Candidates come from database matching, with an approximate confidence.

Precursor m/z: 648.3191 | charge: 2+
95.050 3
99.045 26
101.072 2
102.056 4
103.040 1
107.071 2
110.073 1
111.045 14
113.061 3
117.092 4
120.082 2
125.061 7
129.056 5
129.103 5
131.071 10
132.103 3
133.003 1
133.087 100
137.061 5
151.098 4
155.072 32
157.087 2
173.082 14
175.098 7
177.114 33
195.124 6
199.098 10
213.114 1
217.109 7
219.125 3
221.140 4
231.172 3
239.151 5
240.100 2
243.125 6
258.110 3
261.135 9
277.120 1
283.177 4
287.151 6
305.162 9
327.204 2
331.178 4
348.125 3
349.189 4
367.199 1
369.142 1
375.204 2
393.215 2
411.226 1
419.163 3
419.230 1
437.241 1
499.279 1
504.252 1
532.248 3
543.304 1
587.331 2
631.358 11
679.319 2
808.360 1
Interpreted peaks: y1 +L 132.103; y2 +V 231.172; b3 +AEM[+15.9949] 348.125; b4 +A 419.163; b5 +L 532.248; b6 +F 679.319; b7 +E 808.360; a5 504.252; imm(Q) 101.072; imm(E) 102.056; imm(F) 120.082
Best candidate: AEM[+15.9949]ALFEQEVL
Confidence: fairly high
Molecular formula: C57H90N12O20S; Calculated mass: 1294.6115 Da; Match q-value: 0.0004; Source protein: RNA-binding protein 42 (RBM42, Q9BTD8); Location: 39-49; Taxon: Homo sapiens; Stretches of unproven order: A1-M3, Q8-E9

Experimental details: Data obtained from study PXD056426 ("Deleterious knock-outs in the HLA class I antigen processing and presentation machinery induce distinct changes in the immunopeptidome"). Source species: Homo sapiens. Recorded for this sample: strain: HAP1; material: cultured cells; extract: HLA class I immunopeptides (W6/32 immunoprecipitation). The peptides were analyzed without enzymatic digestion. The peptide ions were fragmented by HCD; the mass spectrometer was Q Exactive HF.